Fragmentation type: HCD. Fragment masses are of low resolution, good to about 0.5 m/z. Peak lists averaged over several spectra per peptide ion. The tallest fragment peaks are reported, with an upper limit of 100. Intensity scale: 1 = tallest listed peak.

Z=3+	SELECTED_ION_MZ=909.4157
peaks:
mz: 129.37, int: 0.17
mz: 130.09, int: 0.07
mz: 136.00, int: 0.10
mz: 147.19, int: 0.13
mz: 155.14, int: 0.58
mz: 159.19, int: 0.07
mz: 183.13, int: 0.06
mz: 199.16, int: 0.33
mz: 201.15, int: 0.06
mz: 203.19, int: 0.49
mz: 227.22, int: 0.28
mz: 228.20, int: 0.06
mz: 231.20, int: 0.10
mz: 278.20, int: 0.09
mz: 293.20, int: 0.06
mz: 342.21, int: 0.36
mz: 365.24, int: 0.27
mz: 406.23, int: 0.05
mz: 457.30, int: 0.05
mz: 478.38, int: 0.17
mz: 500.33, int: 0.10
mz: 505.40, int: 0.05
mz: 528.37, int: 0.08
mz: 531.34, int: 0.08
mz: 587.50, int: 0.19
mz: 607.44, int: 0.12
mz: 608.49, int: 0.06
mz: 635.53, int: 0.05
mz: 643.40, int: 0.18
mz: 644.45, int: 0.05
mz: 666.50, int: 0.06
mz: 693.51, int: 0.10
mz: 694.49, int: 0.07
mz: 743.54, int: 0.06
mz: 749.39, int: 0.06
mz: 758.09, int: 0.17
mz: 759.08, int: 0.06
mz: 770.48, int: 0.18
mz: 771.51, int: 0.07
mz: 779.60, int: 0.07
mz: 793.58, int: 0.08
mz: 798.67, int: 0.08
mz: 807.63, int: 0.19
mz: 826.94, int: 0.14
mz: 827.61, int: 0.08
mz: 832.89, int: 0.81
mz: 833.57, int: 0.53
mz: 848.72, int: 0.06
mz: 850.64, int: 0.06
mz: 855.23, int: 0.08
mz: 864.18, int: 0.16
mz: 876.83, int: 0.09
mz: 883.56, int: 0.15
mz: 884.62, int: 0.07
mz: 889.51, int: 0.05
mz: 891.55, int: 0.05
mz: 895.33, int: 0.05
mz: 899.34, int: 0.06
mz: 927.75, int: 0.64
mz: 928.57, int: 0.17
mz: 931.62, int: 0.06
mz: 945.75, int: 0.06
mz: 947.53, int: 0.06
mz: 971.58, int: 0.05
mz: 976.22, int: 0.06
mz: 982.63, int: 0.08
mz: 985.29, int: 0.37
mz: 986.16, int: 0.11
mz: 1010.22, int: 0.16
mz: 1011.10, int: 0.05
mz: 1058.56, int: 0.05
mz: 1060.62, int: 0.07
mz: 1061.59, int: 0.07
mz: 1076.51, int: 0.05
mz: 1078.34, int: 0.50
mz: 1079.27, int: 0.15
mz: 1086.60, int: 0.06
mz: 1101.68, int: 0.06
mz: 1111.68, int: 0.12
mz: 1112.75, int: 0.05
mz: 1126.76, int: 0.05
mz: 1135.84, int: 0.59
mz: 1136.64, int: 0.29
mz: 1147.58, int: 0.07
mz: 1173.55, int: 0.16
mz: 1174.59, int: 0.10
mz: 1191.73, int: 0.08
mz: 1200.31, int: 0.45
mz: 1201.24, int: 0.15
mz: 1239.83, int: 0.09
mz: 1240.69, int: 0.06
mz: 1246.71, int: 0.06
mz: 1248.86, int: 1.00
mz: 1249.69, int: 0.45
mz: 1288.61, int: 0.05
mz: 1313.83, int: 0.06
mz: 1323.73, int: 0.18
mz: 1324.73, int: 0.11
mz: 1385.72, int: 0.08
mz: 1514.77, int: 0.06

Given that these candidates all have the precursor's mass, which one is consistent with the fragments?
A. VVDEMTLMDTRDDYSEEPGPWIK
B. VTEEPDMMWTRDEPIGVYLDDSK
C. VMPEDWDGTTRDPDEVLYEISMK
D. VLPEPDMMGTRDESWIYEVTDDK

C fits best. The b and y ions that match come to 7 for A, 5 for B, 26 for C and 6 for D.

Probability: 0.99
Matched peaks:
147.19 → y1+
278.20 → y2+
365.24 → y3+
183.13 → y3++
478.38 → y4+
607.44 → y5+
770.48 → y6+
883.56 → y7+
982.63 → y8+
1111.68 → y9+
1323.73 → y11+
848.72 → y14++
927.75 → y16++
985.29 → y17++
1078.34 → y18++
1135.84 → y19++
1200.31 → y20++
1248.86 → y21++
832.89 → y21+++
876.83 → y22+++
231.20 → b2+
457.30 → b4+
1288.61 → b11+
1060.62 → b18++
1239.83 → y21-H2O++
1385.72 → b12-H2O+
693.51 → b12-H2O++
203.19 → a2+
136.00 → imm Y
159.19 → imm W
608.49 → y5+ M+1
771.51 → y6+ M+1
884.62 → y7+ M+1
1112.75 → y9+ M+1
1324.73 → y11+ M+1